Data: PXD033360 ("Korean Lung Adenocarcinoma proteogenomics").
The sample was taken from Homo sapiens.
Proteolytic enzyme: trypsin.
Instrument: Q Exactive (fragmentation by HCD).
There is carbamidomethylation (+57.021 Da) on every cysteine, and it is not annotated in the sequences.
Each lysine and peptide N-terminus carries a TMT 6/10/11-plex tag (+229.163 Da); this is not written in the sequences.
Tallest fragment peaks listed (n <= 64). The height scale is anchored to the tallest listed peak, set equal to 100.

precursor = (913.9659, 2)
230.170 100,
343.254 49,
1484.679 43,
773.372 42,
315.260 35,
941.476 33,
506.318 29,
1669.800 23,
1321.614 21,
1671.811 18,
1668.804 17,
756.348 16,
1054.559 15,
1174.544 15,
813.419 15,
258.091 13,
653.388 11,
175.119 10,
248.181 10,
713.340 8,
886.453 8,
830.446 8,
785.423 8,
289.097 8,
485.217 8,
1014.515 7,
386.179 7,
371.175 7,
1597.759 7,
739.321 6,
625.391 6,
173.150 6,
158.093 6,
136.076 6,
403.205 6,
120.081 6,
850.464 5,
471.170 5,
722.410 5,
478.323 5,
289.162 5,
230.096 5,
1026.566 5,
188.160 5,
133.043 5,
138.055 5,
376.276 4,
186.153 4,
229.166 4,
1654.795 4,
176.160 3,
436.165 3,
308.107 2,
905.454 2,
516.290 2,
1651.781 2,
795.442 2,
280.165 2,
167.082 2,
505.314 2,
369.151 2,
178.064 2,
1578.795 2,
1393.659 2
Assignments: imm. F (120.08), imm. C(cam) (133.04), imm. Y (136.08), y1-NH3+ (158.09), y1+ (175.12), internal PC-CO (230.10), whole tag (230.17), internal PC (258.09), internal CQ (289.10), y3+ (289.16), internal FC (308.11), a1+ (315.26), b1+ (343.25), internal IPC (371.18), y4-NH3+ (386.18), y4+ (403.21), internal FCQ (436.17), internal YFC (471.17), a2+ (478.32), internal PCLN (485.22), b2+ (506.32), y5+ (516.29), a3+ (625.39), b3+ (653.39), y7-NH3+ (756.35), y7+ (773.37), a4+ (785.42), b4+ (813.42), y8+ (886.45), prec-NH3++ (905.45), b5+ (941.48), y9+ (1014.52), a6+ (1026.57), b6+ (1054.56), y10+ (1174.54), y11+ (1321.61), y12+ (1484.68)
Match: IYFCQIPCLNGGR
How sure: 99%
Modified residues: only the fixed ones | Backbone bonds with an ion: 10 of 12 | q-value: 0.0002 | Protein's organism: Homo sapiens | Order not fixed by the main ion series: P7-C8